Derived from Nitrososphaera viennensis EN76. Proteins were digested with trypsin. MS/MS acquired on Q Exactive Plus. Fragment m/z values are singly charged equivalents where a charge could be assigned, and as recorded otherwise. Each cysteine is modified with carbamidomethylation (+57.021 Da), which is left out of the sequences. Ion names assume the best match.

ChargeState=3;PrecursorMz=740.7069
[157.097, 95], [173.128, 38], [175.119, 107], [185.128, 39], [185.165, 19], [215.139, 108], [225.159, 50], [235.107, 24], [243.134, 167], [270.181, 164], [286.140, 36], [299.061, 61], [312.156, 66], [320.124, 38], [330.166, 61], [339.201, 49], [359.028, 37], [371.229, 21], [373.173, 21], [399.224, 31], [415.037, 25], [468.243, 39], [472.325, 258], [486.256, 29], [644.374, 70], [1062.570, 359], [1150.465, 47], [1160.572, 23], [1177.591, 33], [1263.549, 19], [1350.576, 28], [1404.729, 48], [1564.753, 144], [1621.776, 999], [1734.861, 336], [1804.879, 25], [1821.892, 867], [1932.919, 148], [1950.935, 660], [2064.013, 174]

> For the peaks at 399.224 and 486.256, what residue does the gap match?
A difference of 87.032 is observed; it matches serine (S), residue mass 87.032.

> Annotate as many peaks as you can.
175.119 y1 +R
472.325 y4 +LAL
644.374 y6 +GD
1062.570 y9 +FRD
1177.591 y10 +D
1404.729 y12 +NI
1564.753 y13 +C
1621.776 y14 +G
1734.861 y15 +I
1821.892 y16 +S
1950.935 y17 +E
2064.013 y18 +I
157.097 b2 +GV
270.181 b3 +I
399.224 b4 +E
486.256 b5 +S
1932.919 b18
1160.572 y10-NH3
1804.879 y16-NH3
468.243 b5-H2O
371.229 a4
185.128 internal LA
215.139 internal IE-CO
243.134 internal IE
286.140 internal GDL
312.156 internal IES-H2O
330.166 internal IES

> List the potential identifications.
1. GVIESIGCNIDFRDGDLALR, near certain

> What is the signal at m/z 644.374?
Peak m/z 644.374 -> y6: the last 6 residues (GDLALR), charge 1+.